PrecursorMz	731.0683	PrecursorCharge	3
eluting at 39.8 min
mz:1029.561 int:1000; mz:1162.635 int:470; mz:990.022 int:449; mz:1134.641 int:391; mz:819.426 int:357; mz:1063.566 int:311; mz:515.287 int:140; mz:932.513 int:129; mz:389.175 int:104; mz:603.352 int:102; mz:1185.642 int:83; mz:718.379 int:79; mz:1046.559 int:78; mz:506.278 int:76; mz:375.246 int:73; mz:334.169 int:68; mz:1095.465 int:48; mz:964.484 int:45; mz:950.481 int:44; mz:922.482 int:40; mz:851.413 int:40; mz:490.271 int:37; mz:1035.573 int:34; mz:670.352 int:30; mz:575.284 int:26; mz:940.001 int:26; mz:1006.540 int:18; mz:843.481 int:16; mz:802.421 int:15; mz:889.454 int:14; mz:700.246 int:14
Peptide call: VLTMERLYGVPLTDLDSIR
Est. probability: 0.99
Other possibilities: none in contention
Chemical formula: C97H163N25O30S
Calculated mass: 2190.1718 Da
Precursor mass error: +5.1 ppm
Intensity explained: 87%
Bond coverage: 11 of 18
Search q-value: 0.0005
Measured neutral mass: 2190.183 Da
Interpreted peaks: y4 (490.27), y9-H2O(2+) (506.28), y9(2+) (515.29), y5 (603.35), y6 (718.38), y7 (819.43), b7 (843.48), y8 (932.51), y17(2+) (990.02), b8 (1006.54), y9 (1029.56), a9 (1035.57), y18(2+) (1046.56), b9 (1063.57), a10 (1134.64), b10 (1162.64), y11 (1185.64)

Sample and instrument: In terms of species, the sample is from Arabidopsis thaliana. Experimental condition: strain: Col-0; time: 2.5 weeks growth; medium: soil, 16 hour photoperiod. For digestion, trypsin was used. Spectra from Q Exactive.